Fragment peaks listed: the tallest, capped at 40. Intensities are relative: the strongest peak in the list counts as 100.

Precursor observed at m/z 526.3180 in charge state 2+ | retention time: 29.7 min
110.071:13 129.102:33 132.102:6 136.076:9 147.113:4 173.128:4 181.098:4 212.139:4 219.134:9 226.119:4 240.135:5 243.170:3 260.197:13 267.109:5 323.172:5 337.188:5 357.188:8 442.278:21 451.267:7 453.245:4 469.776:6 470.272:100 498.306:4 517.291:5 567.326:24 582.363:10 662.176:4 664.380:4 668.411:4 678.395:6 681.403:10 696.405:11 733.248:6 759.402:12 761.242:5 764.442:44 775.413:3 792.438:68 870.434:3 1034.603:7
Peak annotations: 132.102 y(1); 226.119 internal-PQ; 243.170 y(2)-NH3; 260.197 y(2); 323.172 internal-PPQ; 357.188 b(3); 442.278 a(4); 451.267 internal-PPQK; 453.245 b(4)-NH3; 470.272 b(4); 567.326 b(5); 582.363 y(5); 664.380 b(6); 764.442 a(7); 775.413 b(7)-NH3; 792.438 b(7)
Ranking:
1. REALPPQKI (confidence 99%)
Mods: none | Elemental formula: C47H82N14O13 | Calculated mass: 1050.6186 Da | Intensity explained: 65% | Neutral mass: 1050.621 Da | Residues whose order the peaks leave open: R1-A3

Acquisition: Biological source: Homo sapiens. Protease: none. Mass spectrometer: Orbitrap Fusion.